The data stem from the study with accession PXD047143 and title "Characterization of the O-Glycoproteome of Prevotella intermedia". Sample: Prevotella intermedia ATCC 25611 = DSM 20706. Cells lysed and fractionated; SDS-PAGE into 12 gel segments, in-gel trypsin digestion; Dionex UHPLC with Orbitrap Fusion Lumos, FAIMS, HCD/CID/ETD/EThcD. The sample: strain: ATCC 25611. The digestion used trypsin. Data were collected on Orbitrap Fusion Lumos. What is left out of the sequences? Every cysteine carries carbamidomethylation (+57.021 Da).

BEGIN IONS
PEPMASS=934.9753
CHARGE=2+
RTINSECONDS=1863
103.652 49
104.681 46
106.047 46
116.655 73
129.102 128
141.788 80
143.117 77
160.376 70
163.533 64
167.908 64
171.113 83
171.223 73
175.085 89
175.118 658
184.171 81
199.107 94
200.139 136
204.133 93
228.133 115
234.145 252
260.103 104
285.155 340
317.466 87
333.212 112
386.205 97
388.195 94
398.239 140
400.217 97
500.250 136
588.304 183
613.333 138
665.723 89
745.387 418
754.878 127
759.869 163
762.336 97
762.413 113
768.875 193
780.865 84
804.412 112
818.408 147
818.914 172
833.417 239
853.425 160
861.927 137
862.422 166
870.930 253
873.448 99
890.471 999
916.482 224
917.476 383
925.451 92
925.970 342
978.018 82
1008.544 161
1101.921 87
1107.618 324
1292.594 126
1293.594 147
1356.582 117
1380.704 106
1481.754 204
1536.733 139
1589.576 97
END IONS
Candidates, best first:
* KGW(ox)TGTDVGRYEGLVSK 0.75
Precursor neutral mass: 1867.936 Da
Peak assignments:
129.102 → y(1)-H2O
234.145 → y(2)
333.212 → y(3)
388.195 → b(3)
759.869 → b(14)-H2O^2+
762.336 → b(7)
768.875 → b(14)^2+
818.408 → b(15)^2+
818.914 → b(15)^2+ 13C
833.417 → y(15)-H2O^2+
861.927 → b(16)^2+
862.422 → y(16)-NH3^2+
870.930 → y(16)^2+
925.970 → prec-H2O^2+
1008.544 → y(9)
1107.618 → y(10)
1380.704 → y(13)
1481.754 → y(14)
1536.733 → b(14)